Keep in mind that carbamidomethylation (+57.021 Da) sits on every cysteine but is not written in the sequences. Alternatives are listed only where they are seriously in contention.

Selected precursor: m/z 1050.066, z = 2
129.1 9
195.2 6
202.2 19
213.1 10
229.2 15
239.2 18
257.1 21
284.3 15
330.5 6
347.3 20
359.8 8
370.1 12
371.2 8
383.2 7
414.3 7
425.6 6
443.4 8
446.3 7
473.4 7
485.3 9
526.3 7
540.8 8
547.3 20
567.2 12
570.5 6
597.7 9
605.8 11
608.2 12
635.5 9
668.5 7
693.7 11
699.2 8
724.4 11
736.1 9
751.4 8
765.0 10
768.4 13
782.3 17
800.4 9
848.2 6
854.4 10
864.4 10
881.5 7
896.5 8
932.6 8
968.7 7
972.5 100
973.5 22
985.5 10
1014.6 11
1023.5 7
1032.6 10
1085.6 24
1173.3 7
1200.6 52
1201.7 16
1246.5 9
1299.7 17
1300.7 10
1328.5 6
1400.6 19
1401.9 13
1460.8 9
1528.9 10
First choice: (+42.01)-TILSNQTVDIPDNVTVSLK
Certainty: 0.85
Molecular formula: C91H155N23O33 | Bond coverage: 11 of 18 | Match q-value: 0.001 | Protein match: Large ribosomal subunit protein uL6 (rpl9, Q6DRM3) | Location: 3-21 | Species: Danio rerio | Order not shown by the fragments: T1-I2, S4-N5, P11-V14, S17-K19
Peak assignments: y1-H2O 129.1, a2 229.2, b2-H2O 239.2, b2 257.1, y3 347.3, b3 370.1, y4 446.3, y5 547.3, b6 699.2, y14 2+ 765.0, b7-H2O 782.3, b7 800.4, b8-H2O 881.5, y9 972.5, y9 isotope 973.5, b9 1014.6, y10 1085.6, y11 1200.6, y11 isotope 1201.7, y12 1299.7, y12 isotope 1300.7, y13 1400.6, y14 1528.9

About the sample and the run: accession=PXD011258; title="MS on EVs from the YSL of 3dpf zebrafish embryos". Sample species: Danio rerio. Experimental condition: material: extracellular vesicles. Proteins were proteolysed with trypsin. Acquisition details: instrument LTQ Orbitrap, fragmentation HCD. Expect fragment mass errors of up to 0.5 m/z.